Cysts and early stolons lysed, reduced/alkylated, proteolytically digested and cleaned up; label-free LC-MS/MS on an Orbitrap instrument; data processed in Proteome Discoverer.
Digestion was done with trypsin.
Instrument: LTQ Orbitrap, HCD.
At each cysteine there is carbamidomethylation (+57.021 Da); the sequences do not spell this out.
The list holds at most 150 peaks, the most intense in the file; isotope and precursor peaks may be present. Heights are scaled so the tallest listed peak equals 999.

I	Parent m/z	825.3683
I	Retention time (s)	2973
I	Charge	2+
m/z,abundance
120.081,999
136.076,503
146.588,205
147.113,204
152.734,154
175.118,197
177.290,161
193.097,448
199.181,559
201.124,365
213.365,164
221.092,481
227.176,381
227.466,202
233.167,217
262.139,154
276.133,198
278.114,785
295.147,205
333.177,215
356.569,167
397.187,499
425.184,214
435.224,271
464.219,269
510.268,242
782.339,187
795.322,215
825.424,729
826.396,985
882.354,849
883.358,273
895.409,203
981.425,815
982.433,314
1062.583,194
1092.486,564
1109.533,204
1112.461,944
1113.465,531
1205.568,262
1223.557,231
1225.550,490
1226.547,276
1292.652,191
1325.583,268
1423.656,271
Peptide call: GYGFIMVSSEDMADK, 0.99
Theoretical neutral mass: 1648.7113 Da | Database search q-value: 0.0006 | Order not fixed by the main ion series: G1-Y2, S9-D11
Fragment annotation:
  120.081 immonium F
  136.076 immonium Y
  147.113 y1
  193.097 a2
  221.092 b2
  262.139 y2
  278.114 b3
  333.177 y3
  397.187 a4
  425.184 b4
  464.219 y4
  795.322 y7
  882.354 y8
  883.358 y8 M+1
  981.425 y9
  982.433 y9 M+1
  1112.461 y10
  1113.465 y10 M+1
  1225.550 y11
  1226.547 y11 M+1